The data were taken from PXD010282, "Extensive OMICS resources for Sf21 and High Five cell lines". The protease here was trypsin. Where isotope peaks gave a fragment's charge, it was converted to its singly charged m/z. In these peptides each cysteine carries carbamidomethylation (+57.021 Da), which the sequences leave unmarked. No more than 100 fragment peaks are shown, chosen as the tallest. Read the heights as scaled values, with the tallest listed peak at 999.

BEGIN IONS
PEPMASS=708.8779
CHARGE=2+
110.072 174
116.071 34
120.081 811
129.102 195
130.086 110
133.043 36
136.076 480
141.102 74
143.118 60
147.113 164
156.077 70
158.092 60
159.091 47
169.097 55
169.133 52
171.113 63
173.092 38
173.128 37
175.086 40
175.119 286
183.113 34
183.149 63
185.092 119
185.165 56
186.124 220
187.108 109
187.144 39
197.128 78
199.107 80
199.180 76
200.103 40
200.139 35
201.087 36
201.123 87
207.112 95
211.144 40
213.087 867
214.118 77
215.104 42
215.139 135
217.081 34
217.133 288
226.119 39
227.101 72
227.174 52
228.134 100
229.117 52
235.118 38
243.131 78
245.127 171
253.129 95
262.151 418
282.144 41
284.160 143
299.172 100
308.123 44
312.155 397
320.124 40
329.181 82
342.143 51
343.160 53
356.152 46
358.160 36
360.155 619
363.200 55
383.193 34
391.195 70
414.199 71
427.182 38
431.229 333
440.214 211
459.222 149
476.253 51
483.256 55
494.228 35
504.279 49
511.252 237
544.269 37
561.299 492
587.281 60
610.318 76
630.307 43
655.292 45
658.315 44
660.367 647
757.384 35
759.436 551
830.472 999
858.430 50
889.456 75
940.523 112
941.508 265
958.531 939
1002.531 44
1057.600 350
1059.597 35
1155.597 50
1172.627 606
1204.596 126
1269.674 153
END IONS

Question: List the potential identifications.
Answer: FPDVQAVVGLESR (confidence 99%)

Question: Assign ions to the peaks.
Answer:
m/z 120.081: imm(F)
m/z 143.118: internal AV-CO
m/z 158.092: y(1)-NH3+
m/z 171.113: internal AV
m/z 175.119: y(1)+
m/z 185.092: internal PD-CO
m/z 187.108: internal DV-CO
m/z 200.103: internal QA
m/z 200.139: internal VQ-CO
m/z 213.087: internal PD
m/z 215.104: internal DV
m/z 217.081: internal ES
m/z 217.133: a(2)+
m/z 228.134: internal VQ
m/z 245.127: b(2)+
m/z 262.151: y(2)+
m/z 299.172: internal VQA
m/z 312.155: internal PDV
m/z 342.143: b(3)-H2O+
m/z 343.160: internal DVQ
m/z 360.155: b(3)+
m/z 391.195: y(3)+
m/z 414.199: internal DVQA
m/z 431.229: a(4)+
m/z 440.214: internal PDVQ
m/z 459.222: b(4)+
m/z 504.279: y(4)+
m/z 511.252: internal PDVQA
m/z 544.269: y(5)-NH3+
m/z 561.299: y(5)+
m/z 587.281: b(5)+
m/z 610.318: internal PDVQAV
m/z 658.315: b(6)+
m/z 660.367: y(6)+
m/z 757.384: b(7)+
m/z 759.436: y(7)+
m/z 830.472: y(8)+
m/z 940.523: y(9)-H2O+
m/z 941.508: y(9)-NH3+
m/z 958.531: y(9)+
m/z 1057.600: y(10)+
m/z 1155.597: b(11)+
m/z 1172.627: y(11)+
m/z 1269.674: y(12)+

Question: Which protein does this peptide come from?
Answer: Adenine phosphoribosyltransferase (LOC118279401, A0A9R0ERG1, Spodoptera frugiperda), residues 57 to 69 (other genes whose proteins hold it: 1).